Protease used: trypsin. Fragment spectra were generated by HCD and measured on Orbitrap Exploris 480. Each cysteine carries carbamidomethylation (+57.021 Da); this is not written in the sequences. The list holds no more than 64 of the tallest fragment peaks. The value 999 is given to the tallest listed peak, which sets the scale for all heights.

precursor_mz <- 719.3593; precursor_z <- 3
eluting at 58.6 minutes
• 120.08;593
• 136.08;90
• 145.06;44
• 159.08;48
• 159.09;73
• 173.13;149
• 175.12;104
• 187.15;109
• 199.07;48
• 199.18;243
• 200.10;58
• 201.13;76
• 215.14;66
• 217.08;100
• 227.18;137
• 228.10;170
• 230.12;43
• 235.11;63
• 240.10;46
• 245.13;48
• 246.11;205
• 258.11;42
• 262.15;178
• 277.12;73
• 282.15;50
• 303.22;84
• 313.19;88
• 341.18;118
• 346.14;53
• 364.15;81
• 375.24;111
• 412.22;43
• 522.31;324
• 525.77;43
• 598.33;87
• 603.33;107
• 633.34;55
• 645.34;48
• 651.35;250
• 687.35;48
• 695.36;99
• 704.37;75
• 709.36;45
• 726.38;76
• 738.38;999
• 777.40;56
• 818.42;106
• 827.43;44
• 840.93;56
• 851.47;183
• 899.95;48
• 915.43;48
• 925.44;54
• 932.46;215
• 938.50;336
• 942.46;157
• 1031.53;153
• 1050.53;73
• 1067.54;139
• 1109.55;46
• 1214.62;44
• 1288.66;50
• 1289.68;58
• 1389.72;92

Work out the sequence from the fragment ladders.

Converting the precursor at m/z 719.3593 (3+) to neutral mass gives 2155.056 Da.

y fragments, read from the C-terminus, starting with one water and one proton (19.018):
y1 175.12: +156.10 = R
y2 262.15: +87.03 = S
y3 375.24: +113.09 = L/I
y4 522.31: +147.07 = F
y5 651.35: +129.04 = E
y6 738.38: +87.03 = S
y7 851.47: +113.09 = L/I
y8 938.50: +87.03 = S
y9 1067.54: +129.04 = E
y10 1214.62: +147.08 = F
From the end of the y ladder to the whole peptide (MH+): 941.44 = a stretch that the mass alone does not identify

The b series goes from the N-terminus, and its starting value is a proton (1.007):
b2 227.18: +226.17 = tentatively L/I + L/I
b(n) 598.33: +371.15 = a stretch that the mass alone does not identify
b(n) 726.38: +128.05 = Q
b(n) 827.43: +101.05 = T
b(n) 942.46: +115.03 = D

Sequence with mass gaps: <gap 226.17><gap 371.15>QTDFESLSEFLSR. Each L may be isoleucine.

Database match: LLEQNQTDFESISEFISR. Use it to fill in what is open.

Gap 226.17 -> LL (226.168)
Gap 371.15 -> EQN (371.144)
Calculated mass 2155.043 Da; observed 2155.056 Da.

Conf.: 90%
Peak identities: 738.38 y6; 120.08 imm(F); 938.50 y8; 522.31 y4; 651.35 y5; 199.18 a2; 851.47 y7; 262.15 y2; 942.46 b8; 173.13 internal SI-CO; 1067.54 y9; 227.18 b2; 375.24 y3; 175.12 y1; 217.08 internal TD; 598.33 b5; 364.15 internal TDF; 201.13 internal SI; 726.38 b6; 277.12 internal FE; 633.34 y5-H2O; 346.14 internal TDF-H2O; 245.13 y2-NH3; 199.07 internal TD-H2O; 240.10 internal EQ-H2O; 709.36 b6-NH3; 1214.62 y10; 827.43 b7; 230.12 internal QT; 525.77 y9-NH3++; 258.11 internal EQ